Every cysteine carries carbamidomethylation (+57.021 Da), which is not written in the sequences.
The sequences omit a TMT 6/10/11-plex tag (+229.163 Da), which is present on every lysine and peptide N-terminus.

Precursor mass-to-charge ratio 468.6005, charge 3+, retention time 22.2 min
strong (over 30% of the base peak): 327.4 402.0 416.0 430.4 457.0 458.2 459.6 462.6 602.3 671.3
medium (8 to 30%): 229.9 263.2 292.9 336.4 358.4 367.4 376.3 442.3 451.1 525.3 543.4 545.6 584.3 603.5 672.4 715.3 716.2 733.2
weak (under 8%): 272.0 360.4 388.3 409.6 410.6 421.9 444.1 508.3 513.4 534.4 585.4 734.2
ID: VLTQMGSPSVR
Probability: 99%
Runners-up: -
Chemical formula: C57[13C]4H107N16[15N]O18S | Bond coverage: 6 of 10 | From protein: Mothers against decapentaplegic homolog 2 (SMAD2, Q15796) | Organism: Homo sapiens | Order taken from the database: V1-L2, P8-R11
Peaks accounted for: y4 at 458.2, y4 2+ at 229.9, y6 at 602.3, y7 at 733.2, y7 2+ at 367.4, b2 at 442.3, b3 at 543.4, b4 at 671.3, b4 2+ at 336.4, b5 2+ at 402.0, b6 2+ at 430.4, y6-H2O 2+ at 292.9, y7-H2O 2+ at 358.4, b3-H2O at 525.3, b8-H2O 2+ at 513.4, precursor-H2O 3+ at 462.6, b4 isotope at 672.4, y7 isotope at 734.2

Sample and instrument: Derived from Homo sapiens. Sample conditions: material: cells (streptavidin-enriched proximity-labeled proteins); genotype: doxycycline-inducible AT1R-APEX overexpression; extract: biotin-streptavidin enrichment; method: TMT multiplexed labeling, Orbitrap. The sample was digested using trypsin. Frag. method: CID. Fragment m/z values are accurate only to about 0.5.